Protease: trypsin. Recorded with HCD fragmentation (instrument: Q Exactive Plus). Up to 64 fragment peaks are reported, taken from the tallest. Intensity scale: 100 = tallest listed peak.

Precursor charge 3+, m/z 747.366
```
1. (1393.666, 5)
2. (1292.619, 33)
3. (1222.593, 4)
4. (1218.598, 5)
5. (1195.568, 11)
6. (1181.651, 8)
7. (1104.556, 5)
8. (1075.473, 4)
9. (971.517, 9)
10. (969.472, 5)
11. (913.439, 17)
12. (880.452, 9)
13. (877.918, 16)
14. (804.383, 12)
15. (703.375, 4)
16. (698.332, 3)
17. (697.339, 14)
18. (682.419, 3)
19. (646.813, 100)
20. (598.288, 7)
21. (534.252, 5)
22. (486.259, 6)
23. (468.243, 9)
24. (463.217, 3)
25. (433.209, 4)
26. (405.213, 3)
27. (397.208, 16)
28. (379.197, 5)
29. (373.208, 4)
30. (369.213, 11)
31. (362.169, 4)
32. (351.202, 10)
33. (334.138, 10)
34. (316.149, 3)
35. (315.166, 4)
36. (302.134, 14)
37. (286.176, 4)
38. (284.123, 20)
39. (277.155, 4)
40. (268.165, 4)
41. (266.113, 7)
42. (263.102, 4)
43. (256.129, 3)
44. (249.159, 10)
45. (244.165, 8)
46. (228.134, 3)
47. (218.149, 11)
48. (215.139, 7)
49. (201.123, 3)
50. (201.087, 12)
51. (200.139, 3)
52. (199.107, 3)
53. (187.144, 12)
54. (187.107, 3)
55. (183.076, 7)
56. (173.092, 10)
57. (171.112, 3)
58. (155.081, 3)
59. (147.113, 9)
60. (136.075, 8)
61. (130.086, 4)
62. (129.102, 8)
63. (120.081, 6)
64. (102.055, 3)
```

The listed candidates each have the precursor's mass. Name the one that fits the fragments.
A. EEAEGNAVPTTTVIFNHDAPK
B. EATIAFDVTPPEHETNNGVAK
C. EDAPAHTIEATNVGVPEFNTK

B, which is EATIAFDVTPPEHETNNGVAK.

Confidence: 99%
Fragment matches: a1 = 102.055; F immonium = 120.081; y1-H2O = 129.102; y1-NH3 = 130.086; y1 = 147.113; int(VA) = 171.112; a2 = 173.092; b2-H2O = 183.076; int(TI-CO) = 187.144; int(TP) = 199.107; y2-H2O = 200.139; b2 = 201.087; y2-NH3 = 201.123; int(TI) = 215.139; y2 = 218.149; int(GVA) = 228.134; int(FD) = 263.102; int(ATI-H2O) = 268.165; b3-H2O = 284.123; int(ATI) = 286.176; b3 = 302.134; int(DVT) = 316.149; int(AFD) = 334.138; int(FDV) = 362.169; b4-H2O = 397.208; int(AFDV) = 433.209; int(FDVT) = 463.217; b5-H2O = 468.243; b5 = 486.259; y11 2+ = 598.288; y12 2+ = 646.813; y13 2+ = 697.339; y7 = 703.375; y15 2+ = 804.383; y16 2+ = 877.918; y17 2+ = 913.439; y9 = 969.472; y11 = 1195.568; y12 = 1292.619; y13 = 1393.666